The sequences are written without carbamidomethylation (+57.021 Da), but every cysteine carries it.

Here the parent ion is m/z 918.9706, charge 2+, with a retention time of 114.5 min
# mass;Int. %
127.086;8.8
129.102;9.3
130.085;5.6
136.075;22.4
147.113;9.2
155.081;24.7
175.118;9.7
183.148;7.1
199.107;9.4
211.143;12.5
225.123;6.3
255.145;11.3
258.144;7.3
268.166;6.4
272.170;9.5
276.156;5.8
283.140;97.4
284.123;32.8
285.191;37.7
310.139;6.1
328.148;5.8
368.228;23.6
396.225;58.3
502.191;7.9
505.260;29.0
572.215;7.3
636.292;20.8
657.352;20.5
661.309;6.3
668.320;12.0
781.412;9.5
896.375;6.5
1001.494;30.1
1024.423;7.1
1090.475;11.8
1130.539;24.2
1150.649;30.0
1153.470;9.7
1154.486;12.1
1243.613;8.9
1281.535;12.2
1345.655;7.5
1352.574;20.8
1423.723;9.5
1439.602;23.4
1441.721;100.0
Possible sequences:
  LPGQPTIEGYLYTQEK - 99%
Theoretical neutral mass: 1835.9305 Da
Mass error: -2.1 ppm
Matched intensity: 62%
Bonds covered: 11 of 15
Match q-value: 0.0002
Protein: Oligophrenin-1 (Ophn1, Q99J31)
Protein positions: 262-277
Organism: Mus musculus
Stretches of unproven order: L1-P2, P5-T6, G9-Y10, T13-Q14
Peak assignments:
| m/z | ion |
|---|---|
| 127.086 | int. PG-28 |
| 129.102 | y1-18 |
| 130.085 | y1-17 |
| 136.075 | Y immonium |
| 147.113 | y1 |
| 155.081 | int. PG |
| 183.148 | a2 |
| 199.107 | int. PT |
| 211.143 | b2 |
| 258.144 | y2-18 |
| 268.166 | b3 |
| 276.156 | y2 |
| 283.140 | int. PGQ |
| 368.228 | a4 |
| 396.225 | b4 |
| 505.260 | y4 |
| 668.320 | y5 |
| 781.412 | y6 |
| 1001.494 | y8 |
| 1130.539 | y9 |
| 1243.613 | y10 |
| 1423.723 | y12-18 |
| 1441.721 | y12 |

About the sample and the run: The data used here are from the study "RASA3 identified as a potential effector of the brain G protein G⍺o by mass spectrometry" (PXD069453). Origin (species): Mus musculus. Experimental condition: material: whole brain lysate immunoprecipitate; treatment: anti-Gαo IP, GDP; dose: 100 µM nucleotide; extract: gel plug in-gel tryptic digest. The peptides result from digestion with trypsin. Instrument used: Q Exactive Plus.